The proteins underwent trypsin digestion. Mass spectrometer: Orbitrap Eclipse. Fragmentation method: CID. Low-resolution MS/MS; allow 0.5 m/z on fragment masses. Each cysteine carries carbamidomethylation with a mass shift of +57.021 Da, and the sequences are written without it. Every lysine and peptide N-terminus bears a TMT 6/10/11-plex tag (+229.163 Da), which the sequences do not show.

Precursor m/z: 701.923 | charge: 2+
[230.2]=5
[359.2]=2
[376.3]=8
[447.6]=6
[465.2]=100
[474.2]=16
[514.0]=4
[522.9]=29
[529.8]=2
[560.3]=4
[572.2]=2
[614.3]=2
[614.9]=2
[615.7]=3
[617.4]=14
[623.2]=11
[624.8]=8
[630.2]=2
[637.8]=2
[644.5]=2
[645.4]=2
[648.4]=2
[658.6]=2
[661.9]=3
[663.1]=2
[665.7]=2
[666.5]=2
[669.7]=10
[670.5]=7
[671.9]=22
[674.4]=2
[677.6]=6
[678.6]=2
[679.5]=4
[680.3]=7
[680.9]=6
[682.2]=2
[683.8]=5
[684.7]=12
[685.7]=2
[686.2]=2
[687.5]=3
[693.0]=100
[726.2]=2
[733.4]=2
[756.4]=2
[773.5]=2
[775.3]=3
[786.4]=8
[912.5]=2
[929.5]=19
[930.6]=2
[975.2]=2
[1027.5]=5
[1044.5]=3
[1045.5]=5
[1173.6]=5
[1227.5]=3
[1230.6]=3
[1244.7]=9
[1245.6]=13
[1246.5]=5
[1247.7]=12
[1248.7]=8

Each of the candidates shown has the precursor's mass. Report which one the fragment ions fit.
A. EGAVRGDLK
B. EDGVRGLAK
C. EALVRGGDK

Option B. Matches (b and y ions) = 6 for A, 15 for B and 7 for C.

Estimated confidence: 0.99
Peak annotations:
  376.3 y1
  560.3 y3
  617.4 y4
  773.5 y5
  929.5 y7
  465.2 y7^2
  522.9 y8^2
  359.2 b1
  474.2 b2
  786.4 b5
  912.5 y7-NH3
  693.0 prec-H2O^2
  930.6 y7 iso1